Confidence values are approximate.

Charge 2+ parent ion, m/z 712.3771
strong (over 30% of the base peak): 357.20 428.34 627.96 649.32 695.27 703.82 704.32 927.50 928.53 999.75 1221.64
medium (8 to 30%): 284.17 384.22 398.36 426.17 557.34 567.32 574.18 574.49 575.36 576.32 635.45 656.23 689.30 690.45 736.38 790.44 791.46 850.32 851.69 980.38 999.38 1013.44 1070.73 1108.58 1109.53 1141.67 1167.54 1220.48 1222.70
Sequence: AVIAAAHTDEQIGK
Reliability: 99%
Elemental formula: C61H102N18O21
Mass error: -4.9 ppm
Source protein: phosphoglycerate mutase (2,3-diphosphoglycerate-independent) (AB1Y20_001712, A0AB34KCV0)
Protein positions: 410-423
Protein's organism: Prymnesium parvum
Stretches of unproven order: A1-I3, E10-I12, G13-K14
Identified fragments: b(3) (284.17), a(5) (398.36), b(5) (426.17), y(5)-NH3 (557.34), y(5) (574.18), y(6) (689.30), prec-NH3++ (704.32), y(7) (790.44), b(9) (850.32), y(8) (927.50), y(9)-H2O (980.38), b(12) (1220.48)

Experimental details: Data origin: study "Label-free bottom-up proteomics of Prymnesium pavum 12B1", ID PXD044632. Sample source (organism): Prymnesium parvum. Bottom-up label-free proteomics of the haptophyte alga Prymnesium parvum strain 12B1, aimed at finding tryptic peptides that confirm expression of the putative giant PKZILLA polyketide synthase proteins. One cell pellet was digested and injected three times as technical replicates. Proteins were proteolysed with trypsin. Precursors were fragmented using CID; instrument: Orbitrap Fusion. The fragment scans are low resolution (about ±0.5 m/z).